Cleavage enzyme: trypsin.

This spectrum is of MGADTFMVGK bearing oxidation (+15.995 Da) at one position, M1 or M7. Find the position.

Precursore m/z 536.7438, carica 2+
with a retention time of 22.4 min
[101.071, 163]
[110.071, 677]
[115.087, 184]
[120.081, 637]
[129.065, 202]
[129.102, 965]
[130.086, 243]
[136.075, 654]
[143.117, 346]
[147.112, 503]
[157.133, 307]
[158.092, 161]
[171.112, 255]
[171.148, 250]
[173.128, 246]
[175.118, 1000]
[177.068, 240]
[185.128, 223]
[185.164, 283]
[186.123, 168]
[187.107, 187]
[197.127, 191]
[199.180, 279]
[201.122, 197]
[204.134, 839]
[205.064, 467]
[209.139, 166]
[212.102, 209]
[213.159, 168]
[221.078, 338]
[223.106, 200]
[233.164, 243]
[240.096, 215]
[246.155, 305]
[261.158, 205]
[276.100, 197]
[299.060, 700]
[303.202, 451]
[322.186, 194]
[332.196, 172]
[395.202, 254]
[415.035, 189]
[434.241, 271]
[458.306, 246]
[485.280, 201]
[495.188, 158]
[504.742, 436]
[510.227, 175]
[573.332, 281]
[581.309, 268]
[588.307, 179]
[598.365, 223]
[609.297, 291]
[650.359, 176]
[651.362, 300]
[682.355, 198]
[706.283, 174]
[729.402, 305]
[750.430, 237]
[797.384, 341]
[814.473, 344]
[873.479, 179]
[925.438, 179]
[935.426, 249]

With the modification at M1, the peptide reads M(+15.99)GADTFMVGK. b2 at 205.064, y4 at 434.241 and y7 at 797.384 can be explained by M1 but not by M7.

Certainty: 0.99
Ions assigned:
imm(F): 120.081
y1-H2O: 129.102
y1-NH3: 130.086
y1: 147.112
a2: 177.068
y2-H2O: 186.123
y2-NH3: 187.107
y2: 204.134
b2: 205.064
b3-CH4SO: 212.102
b3: 276.100
y3: 303.202
y4: 434.241
internal DTFM: 495.188
prec-CH4SO(2+): 504.742
y5: 581.309
y6: 682.355
b7-CH4SO: 706.283
y7: 797.384
y9: 925.438